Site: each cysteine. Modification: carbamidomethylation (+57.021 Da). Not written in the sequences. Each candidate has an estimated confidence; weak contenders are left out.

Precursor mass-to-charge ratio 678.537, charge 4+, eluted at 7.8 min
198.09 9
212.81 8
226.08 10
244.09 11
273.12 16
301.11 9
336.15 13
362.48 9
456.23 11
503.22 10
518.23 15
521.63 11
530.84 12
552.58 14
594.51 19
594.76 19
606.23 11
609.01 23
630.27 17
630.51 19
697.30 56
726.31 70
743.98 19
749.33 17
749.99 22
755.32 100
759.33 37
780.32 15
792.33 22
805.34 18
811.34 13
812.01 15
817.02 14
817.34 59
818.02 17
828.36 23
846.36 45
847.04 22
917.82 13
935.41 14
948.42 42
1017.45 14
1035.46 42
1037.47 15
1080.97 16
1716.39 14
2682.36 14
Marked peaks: 456.23 is y4, 948.42 is y9, 1035.46 is y10, 518.23 is y10++, 759.33 is y16++, 935.41 is y19++, 697.30 is y21+++, 726.31 is y22+++, 755.32 is y23+++, 817.02 is y25+++, 1017.45 is y10-H2O, 244.09 is b3-H2O, 301.11 is b4-H2O, 273.12 is internal-SGQ
ID: SSSGQSSGYSQHGSGSGHSSGYGQHGSR via the M+1 peak 0.90
Modifications: none
Chemical formula: C106H156N40O45
Order not shown by the fragments: G4-Q5, G8-Y9, S10-H12, G13-H18, S20-Q24, H25-R28

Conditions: Sampled organism(s): Homo sapiens. Proteins were cut into peptides with trypsin. The data were collected using HCD fragmentation.